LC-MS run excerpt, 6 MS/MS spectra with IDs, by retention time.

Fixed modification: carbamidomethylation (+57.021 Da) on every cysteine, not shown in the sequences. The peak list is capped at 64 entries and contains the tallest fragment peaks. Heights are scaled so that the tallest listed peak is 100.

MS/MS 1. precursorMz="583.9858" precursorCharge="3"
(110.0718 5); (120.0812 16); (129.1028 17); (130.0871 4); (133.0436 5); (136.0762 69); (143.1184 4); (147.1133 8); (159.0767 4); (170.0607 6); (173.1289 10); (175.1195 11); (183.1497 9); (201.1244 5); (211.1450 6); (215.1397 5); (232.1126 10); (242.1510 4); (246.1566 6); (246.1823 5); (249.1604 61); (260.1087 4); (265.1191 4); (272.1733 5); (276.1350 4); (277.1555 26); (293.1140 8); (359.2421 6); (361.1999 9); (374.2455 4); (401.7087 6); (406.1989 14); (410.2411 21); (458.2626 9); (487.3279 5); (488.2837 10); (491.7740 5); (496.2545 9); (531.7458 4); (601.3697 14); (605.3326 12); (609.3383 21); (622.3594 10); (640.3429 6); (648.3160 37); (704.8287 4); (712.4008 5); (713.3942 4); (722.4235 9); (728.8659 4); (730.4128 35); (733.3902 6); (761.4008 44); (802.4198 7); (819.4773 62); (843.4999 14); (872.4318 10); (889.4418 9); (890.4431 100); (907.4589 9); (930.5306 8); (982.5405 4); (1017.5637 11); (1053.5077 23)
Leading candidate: KISEFQSSIENLQVK
Confidence: confident, 99%
Bond coverage: 11 of 14
Source protein: Guanine nucleotide exchange factor VAV2 (VAV2, P52735)
Organism: Homo sapiens
Labelled peaks:
(110.0718 5) <none>; (120.0812 16) <imm(F)>; (129.1028 17) <y1-H2O>; (130.0871 4) <y1-NH3>; (133.0436 5) <none>; (136.0762 69) <none>; (143.1184 4) <none>; (147.1133 8) <y1>; (159.0767 4) <none>; (170.0607 6) <none>; (173.1289 10) <none>; (175.1195 11) <none>; (183.1497 9) <none>; (201.1244 5) <none>; (211.1450 6) <none>; (215.1397 5) <none>; (232.1126 10) <none>; (242.1510 4) <none>; (246.1566 6) <none>; (246.1823 5) <y2>; (249.1604 61) <none>; (260.1087 4) <none>; (265.1191 4) <none>; (272.1733 5) <none>; (276.1350 4) <none>; (277.1555 26) <none>; (293.1140 8) <none>; (359.2421 6) <none>; (361.1999 9) <none>; (374.2455 4) <y3>; (401.7087 6) <b7-H2O++>; (406.1989 14) <none>; (410.2411 21) <none>; (458.2626 9) <b4>; (487.3279 5) <y4>; (488.2837 10) <none>; (491.7740 5) <none>; (496.2545 9) <none>; (531.7458 4) <none>; (601.3697 14) <y5>; (605.3326 12) <b5>; (609.3383 21) <none>; (622.3594 10) <none>; (640.3429 6) <none>; (648.3160 37) <none>; (704.8287 4) <none>; (712.4008 5) <y6-H2O>; (713.3942 4) <y6-NH3>; (722.4235 9) <none>; (728.8659 4) <none>; (730.4128 35) <y6>; (733.3902 6) <b6>; (761.4008 44) <none>; (802.4198 7) <b14++>; (819.4773 62) <none>; (843.4999 14) <y7>; (872.4318 10) <none>; (889.4418 9) <b8-H2O>; (890.4431 100) <none>; (907.4589 9) <b8>; (930.5306 8) <y8>; (982.5405 4) <none>; (1017.5637 11) <y9>; (1053.5077 23) <none>

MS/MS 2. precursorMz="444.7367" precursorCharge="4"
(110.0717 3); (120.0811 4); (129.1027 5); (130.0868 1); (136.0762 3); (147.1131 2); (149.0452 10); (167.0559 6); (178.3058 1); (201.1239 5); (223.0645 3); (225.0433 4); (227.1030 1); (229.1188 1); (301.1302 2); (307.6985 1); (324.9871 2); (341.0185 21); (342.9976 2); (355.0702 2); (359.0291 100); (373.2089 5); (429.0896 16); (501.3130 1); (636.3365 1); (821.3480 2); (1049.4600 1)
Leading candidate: IDIYHYELDIKPEK
Confidence: probable, 90%
Bond coverage: 5 of 13
Source protein: Protein argonaute-2 (AGO2, Q9UKV8)
Organism: Homo sapiens
Labelled peaks:
(110.0717 3) <imm(H)>; (120.0811 4) <none>; (129.1027 5) <y1-H2O>; (130.0868 1) <y1-NH3>; (136.0762 3) <imm(Y)>; (147.1131 2) <y1>; (149.0452 10) <none>; (167.0559 6) <none>; (178.3058 1) <none>; (201.1239 5) <a2>; (223.0645 3) <none>; (225.0433 4) <none>; (227.1030 1) <none>; (229.1188 1) <b2>; (301.1302 2) <none>; (307.6985 1) <y5++>; (324.9871 2) <none>; (341.0185 21) <none>; (342.9976 2) <none>; (355.0702 2) <none>; (359.0291 100) <none>; (373.2089 5) <y3>; (429.0896 16) <none>; (501.3130 1) <none>; (636.3365 1) <y10++>; (821.3480 2) <none>; (1049.4600 1) <none>

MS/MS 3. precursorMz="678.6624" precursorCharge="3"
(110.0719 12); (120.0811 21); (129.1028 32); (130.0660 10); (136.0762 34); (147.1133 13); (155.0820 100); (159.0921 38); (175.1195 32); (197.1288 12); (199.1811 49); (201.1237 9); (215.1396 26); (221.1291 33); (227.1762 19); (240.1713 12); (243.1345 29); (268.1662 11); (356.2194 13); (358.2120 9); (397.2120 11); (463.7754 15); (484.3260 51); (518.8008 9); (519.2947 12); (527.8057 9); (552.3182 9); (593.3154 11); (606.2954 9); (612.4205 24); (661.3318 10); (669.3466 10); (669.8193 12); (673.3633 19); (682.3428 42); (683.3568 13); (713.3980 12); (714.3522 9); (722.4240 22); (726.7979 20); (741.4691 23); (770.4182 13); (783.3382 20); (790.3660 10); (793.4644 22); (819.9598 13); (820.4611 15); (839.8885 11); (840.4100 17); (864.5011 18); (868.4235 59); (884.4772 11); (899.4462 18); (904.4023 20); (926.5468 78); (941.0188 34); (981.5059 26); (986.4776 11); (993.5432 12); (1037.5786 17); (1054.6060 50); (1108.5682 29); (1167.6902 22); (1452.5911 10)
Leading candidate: LIEIISDCNWEEDRNK
Confidence: probable, 90%
Bond coverage: 7 of 15
Source protein: MAX gene-associated protein (MGA, Q8IWI9)
Organism: Homo sapiens
Labelled peaks:
(110.0719 12) <none>; (120.0811 21) <none>; (129.1028 32) <y1-H2O>; (130.0660 10) <none>; (136.0762 34) <none>; (147.1133 13) <y1>; (155.0820 100) <none>; (159.0921 38) <imm(W)>; (175.1195 32) <none>; (197.1288 12) <none>; (199.1811 49) <a2>; (201.1237 9) <none>; (215.1396 26) <none>; (221.1291 33) <none>; (227.1762 19) <b2>; (240.1713 12) <none>; (243.1345 29) <none>; (268.1662 11) <none>; (356.2194 13) <b3>; (358.2120 9) <none>; (397.2120 11) <none>; (463.7754 15) <none>; (484.3260 51) <none>; (518.8008 9) <none>; (519.2947 12) <none>; (527.8057 9) <none>; (552.3182 9) <none>; (593.3154 11) <none>; (606.2954 9) <none>; (612.4205 24) <none>; (661.3318 10) <y5>; (669.3466 10) <none>; (669.8193 12) <none>; (673.3633 19) <none>; (682.3428 42) <none>; (683.3568 13) <none>; (713.3980 12) <none>; (714.3522 9) <none>; (722.4240 22) <none>; (726.7979 20) <y11++>; (741.4691 23) <none>; (770.4182 13) <none>; (783.3382 20) <y12++>; (790.3660 10) <y6>; (793.4644 22) <none>; (819.9598 13) <none>; (820.4611 15) <none>; (839.8885 11) <y13++>; (840.4100 17) <none>; (864.5011 18) <none>; (868.4235 59) <none>; (884.4772 11) <none>; (899.4462 18) <none>; (904.4023 20) <y14++>; (926.5468 78) <none>; (941.0188 34) <none>; (981.5059 26) <none>; (986.4776 11) <none>; (993.5432 12) <none>; (1037.5786 17) <none>; (1054.6060 50) <none>; (1108.5682 29) <none>; (1167.6902 22) <none>; (1452.5911 10) <y11>

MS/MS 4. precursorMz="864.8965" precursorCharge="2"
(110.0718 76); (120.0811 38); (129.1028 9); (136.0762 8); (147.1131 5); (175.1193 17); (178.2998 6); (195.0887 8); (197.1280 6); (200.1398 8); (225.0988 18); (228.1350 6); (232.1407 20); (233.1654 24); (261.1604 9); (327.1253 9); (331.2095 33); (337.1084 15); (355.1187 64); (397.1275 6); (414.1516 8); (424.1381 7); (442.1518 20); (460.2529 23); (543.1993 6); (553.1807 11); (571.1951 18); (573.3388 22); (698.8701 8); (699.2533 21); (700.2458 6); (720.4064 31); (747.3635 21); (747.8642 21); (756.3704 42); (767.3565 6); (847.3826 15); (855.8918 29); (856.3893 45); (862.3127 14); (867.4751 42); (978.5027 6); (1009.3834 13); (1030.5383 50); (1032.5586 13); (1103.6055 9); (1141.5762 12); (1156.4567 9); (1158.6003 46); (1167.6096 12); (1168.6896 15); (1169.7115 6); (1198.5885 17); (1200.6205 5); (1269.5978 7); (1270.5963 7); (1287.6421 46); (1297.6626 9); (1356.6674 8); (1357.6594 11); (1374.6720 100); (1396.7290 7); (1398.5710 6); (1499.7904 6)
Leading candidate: CGHSEQYFFLEVGR
Confidence: confident, 99%
Bond coverage: 12 of 13
Source protein: Insulin receptor substrate 4 (IRS4, O14654)
Organism: Homo sapiens
Labelled peaks:
(110.0718 76) <imm(H)>; (120.0811 38) <imm(F)>; (129.1028 9) <none>; (136.0762 8) <imm(Y)>; (147.1131 5) <none>; (175.1193 17) <y1>; (178.2998 6) <none>; (195.0887 8) <internal-GH>; (197.1280 6) <none>; (200.1398 8) <none>; (225.0988 18) <internal-HS>; (228.1350 6) <none>; (232.1407 20) <y2>; (233.1654 24) <internal-FL-CO>; (261.1604 9) <internal-FL>; (327.1253 9) <a3>; (331.2095 33) <y3>; (337.1084 15) <b3-H2O>; (355.1187 64) <b3>; (397.1275 6) <none>; (414.1516 8) <none>; (424.1381 7) <b4-H2O>; (442.1518 20) <b4>; (460.2529 23) <y4>; (543.1993 6) <a5>; (553.1807 11) <b5-H2O>; (571.1951 18) <b5>; (573.3388 22) <y5>; (698.8701 8) <none>; (699.2533 21) <b6>; (700.2458 6) <none>; (720.4064 31) <y6>; (747.3635 21) <y12-H2O++>; (747.8642 21) <y12-H2O++ 13C>; (756.3704 42) <y12++>; (767.3565 6) <none>; (847.3826 15) <none>; (855.8918 29) <p-H2O++>; (856.3893 45) <p-NH3++>; (862.3127 14) <b7>; (867.4751 42) <y7>; (978.5027 6) <none>; (1009.3834 13) <b8>; (1030.5383 50) <y8>; (1032.5586 13) <none>; (1103.6055 9) <none>; (1141.5762 12) <y9-NH3>; (1156.4567 9) <b9>; (1158.6003 46) <y9>; (1167.6096 12) <none>; (1168.6896 15) <none>; (1169.7115 6) <none>; (1198.5885 17) <none>; (1200.6205 5) <none>; (1269.5978 7) <none>; (1270.5963 7) <none>; (1287.6421 46) <y10>; (1297.6626 9) <none>; (1356.6674 8) <y11-H2O>; (1357.6594 11) <y11-H2O 13C>; (1374.6720 100) <y11>; (1396.7290 7) <none>; (1398.5710 6) <b11>; (1499.7904 6) <none>

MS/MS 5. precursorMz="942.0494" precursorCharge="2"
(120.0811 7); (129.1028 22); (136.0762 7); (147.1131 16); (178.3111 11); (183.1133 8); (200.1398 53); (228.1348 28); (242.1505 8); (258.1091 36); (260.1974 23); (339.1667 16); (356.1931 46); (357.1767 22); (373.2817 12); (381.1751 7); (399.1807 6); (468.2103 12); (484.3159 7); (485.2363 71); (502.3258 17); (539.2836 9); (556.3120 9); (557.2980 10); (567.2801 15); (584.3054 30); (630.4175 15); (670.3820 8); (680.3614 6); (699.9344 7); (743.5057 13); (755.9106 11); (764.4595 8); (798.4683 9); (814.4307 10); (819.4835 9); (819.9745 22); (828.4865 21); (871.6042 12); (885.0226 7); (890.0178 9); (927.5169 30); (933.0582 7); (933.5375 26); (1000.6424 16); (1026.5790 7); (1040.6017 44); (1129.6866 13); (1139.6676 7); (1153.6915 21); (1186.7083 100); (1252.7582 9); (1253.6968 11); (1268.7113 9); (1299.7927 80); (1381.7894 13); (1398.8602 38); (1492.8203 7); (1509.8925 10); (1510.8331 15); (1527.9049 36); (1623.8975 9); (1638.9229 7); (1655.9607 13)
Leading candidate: NLQEVLGEEKLKEILK
Confidence: confident, 99%
Bond coverage: 15 of 15
Source protein: Tyrosine--tRNA ligase, cytoplasmic (YARS1, P54577)
Organism: Homo sapiens
Labelled peaks:
(120.0811 7) <none>; (129.1028 22) <y1-H2O>; (136.0762 7) <none>; (147.1131 16) <y1>; (178.3111 11) <none>; (183.1133 8) <none>; (200.1398 53) <a2>; (228.1348 28) <b2>; (242.1505 8) <internal-LQ>; (258.1091 36) <internal-QE>; (260.1974 23) <y2>; (339.1667 16) <b3-NH3>; (356.1931 46) <b3>; (357.1767 22) <internal-QEV>; (373.2817 12) <y3>; (381.1751 7) <none>; (399.1807 6) <none>; (468.2103 12) <b4-NH3>; (484.3159 7) <y4-H2O>; (485.2363 71) <b4>; (502.3258 17) <y4>; (539.2836 9) <none>; (556.3120 9) <a5>; (557.2980 10) <none>; (567.2801 15) <b5-NH3>; (584.3054 30) <b5>; (630.4175 15) <y5>; (670.3820 8) <none>; (680.3614 6) <b6-NH3>; (699.9344 7) <y12++>; (743.5057 13) <y6>; (755.9106 11) <b13++>; (764.4595 8) <y13++>; (798.4683 9) <none>; (814.4307 10) <none>; (819.4835 9) <y14-H2O++>; (819.9745 22) <y14-NH3++>; (828.4865 21) <y14++>; (871.6042 12) <y7>; (885.0226 7) <y15++>; (890.0178 9) <none>; (927.5169 30) <none>; (933.0582 7) <none>; (933.5375 26) <p-NH3++>; (1000.6424 16) <y8>; (1026.5790 7) <none>; (1040.6017 44) <none>; (1129.6866 13) <y9>; (1139.6676 7) <none>; (1153.6915 21) <none>; (1186.7083 100) <y10>; (1252.7582 9) <none>; (1253.6968 11) <none>; (1268.7113 9) <none>; (1299.7927 80) <y11>; (1381.7894 13) <none>; (1398.8602 38) <y12>; (1492.8203 7) <none>; (1509.8925 10) <y13-H2O>; (1510.8331 15) <none>; (1527.9049 36) <y13>; (1623.8975 9) <b14>; (1638.9229 7) <y14-NH3>; (1655.9607 13) <y14>

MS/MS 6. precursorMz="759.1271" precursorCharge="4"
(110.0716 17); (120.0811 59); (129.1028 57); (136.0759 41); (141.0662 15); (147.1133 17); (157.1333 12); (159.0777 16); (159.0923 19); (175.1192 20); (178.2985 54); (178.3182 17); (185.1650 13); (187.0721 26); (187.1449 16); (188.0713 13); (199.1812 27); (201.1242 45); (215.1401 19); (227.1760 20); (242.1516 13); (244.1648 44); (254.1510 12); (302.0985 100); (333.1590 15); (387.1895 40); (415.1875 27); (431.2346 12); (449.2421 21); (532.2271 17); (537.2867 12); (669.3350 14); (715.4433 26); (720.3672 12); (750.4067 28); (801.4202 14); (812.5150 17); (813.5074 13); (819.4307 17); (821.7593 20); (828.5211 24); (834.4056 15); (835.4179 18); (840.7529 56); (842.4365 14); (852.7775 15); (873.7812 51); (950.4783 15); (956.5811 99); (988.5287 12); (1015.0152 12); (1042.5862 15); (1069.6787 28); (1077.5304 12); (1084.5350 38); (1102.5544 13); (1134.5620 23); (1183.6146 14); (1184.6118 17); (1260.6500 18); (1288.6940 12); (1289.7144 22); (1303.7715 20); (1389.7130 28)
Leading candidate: ADDIVGPVTHEIFENNVVHLM[Oxidation]WQEPK
Confidence: probable, 90%
Bond coverage: 11 of 25
Source protein: Insulin receptor (INSR, P06213)
Organism: Homo sapiens
Labelled peaks:
(110.0716 17) <imm(H)>; (120.0811 59) <imm(F)>; (129.1028 57) <y1-H2O>; (136.0759 41) <none>; (141.0662 15) <none>; (147.1133 17) <y1>; (157.1333 12) <none>; (159.0777 16) <a2>; (159.0923 19) <imm(W)>; (175.1192 20) <none>; (178.2985 54) <none>; (178.3182 17) <none>; (185.1650 13) <none>; (187.0721 26) <b2>; (187.1449 16) <none>; (188.0713 13) <none>; (199.1812 27) <none>; (201.1242 45) <none>; (215.1401 19) <none>; (227.1760 20) <none>; (242.1516 13) <none>; (244.1648 44) <y2>; (254.1510 12) <internal-VGP>; (302.0985 100) <b3>; (333.1590 15) <none>; (387.1895 40) <a4>; (415.1875 27) <b4>; (431.2346 12) <none>; (449.2421 21) <none>; (532.2271 17) <none>; (537.2867 12) <none>; (669.3350 14) <y5-H2O>; (715.4433 26) <none>; (720.3672 12) <none>; (750.4067 28) <none>; (801.4202 14) <none>; (812.5150 17) <none>; (813.5074 13) <none>; (819.4307 17) <none>; (821.7593 20) <y20+++>; (828.5211 24) <none>; (834.4056 15) <none>; (835.4179 18) <none>; (840.7529 56) <y21+++>; (842.4365 14) <none>; (852.7775 15) <none>; (873.7812 51) <y22+++>; (950.4783 15) <y15++>; (956.5811 99) <none>; (988.5287 12) <none>; (1015.0152 12) <y16++>; (1042.5862 15) <none>; (1069.6787 28) <none>; (1077.5304 12) <none>; (1084.5350 38) <y8>; (1102.5544 13) <none>; (1134.5620 23) <b11>; (1183.6146 14) <y9>; (1184.6118 17) <y9 13C>; (1260.6500 18) <y21++>; (1288.6940 12) <none>; (1289.7144 22) <none>; (1303.7715 20) <none>; (1389.7130 28) <none>
Probably mixed in: LTSFIGAIAIGDLVK (2+), giving 215.1401 b2, 449.2421 b4, 715.4433 y7, 828.5211 y8, 956.5811 y10, 1303.7715 y13

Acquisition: Organism of origin: Homo sapiens. FLAG-tagged insulin receptor expressed in HepG2 cells, anti-FLAG magnetic bead pulldown, on-bead trypsin digestion; data-dependent LC-MS/MS on Orbitrap Fusion Lumos with HCD, compared against synthetic standard peptides. The proteins were cleaved with trypsin. Peptides were fragmented with HCD and the spectra were recorded on Orbitrap Fusion Lumos.